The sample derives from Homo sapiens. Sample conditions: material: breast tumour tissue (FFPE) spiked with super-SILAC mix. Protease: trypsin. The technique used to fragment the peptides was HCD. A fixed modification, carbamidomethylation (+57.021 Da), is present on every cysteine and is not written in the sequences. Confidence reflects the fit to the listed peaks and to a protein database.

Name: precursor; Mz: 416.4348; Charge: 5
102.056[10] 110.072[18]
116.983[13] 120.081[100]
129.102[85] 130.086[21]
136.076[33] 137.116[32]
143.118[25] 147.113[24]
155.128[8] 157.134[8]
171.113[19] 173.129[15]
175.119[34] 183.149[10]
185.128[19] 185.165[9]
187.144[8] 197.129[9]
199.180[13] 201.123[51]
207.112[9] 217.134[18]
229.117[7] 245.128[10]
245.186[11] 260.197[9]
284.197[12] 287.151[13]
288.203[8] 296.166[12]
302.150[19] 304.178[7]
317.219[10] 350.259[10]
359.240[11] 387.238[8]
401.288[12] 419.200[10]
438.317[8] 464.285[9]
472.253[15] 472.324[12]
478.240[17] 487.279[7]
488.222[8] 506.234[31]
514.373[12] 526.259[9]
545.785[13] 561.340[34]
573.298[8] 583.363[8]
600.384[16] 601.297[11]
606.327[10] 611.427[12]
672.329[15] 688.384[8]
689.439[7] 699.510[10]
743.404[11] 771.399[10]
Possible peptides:
1) FRDSILRSDEAVKPFGLK, probability 0.99
PTMs: none | Molecular formula: C94H152N26O27 | Calculated monoisotopic mass: 2077.1320 Da | Explained intensity: 43% | Bonds covered: 11 of 17 | Protein match: Fatty acid synthase (FASN, P49327) | Organism: Homo sapiens
Peak assignments: [(102.056, "immonium E"), (120.081, "immonium F"), (129.102, "y(1)-H2O"), (130.086, "y(1)-NH3"), (147.113, "y(1)"), (260.197, "y(2)"), (287.151, "b(2)-NH3"), (302.150, "int(PFG)"), (304.178, "b(2)"), (317.219, "y(3)"), (419.200, "b(3)"), (464.285, "y(4)"), (472.253, "int(RDSI)"), (478.240, "a(4)"), (487.279, "y(13)^3"), (488.222, "b(4)-H2O"), (506.234, "b(4)"), (545.785, "b(9)^2"), (561.340, "y(5)"), (601.297, "b(10)-H2O^2"), (689.439, "y(6)")]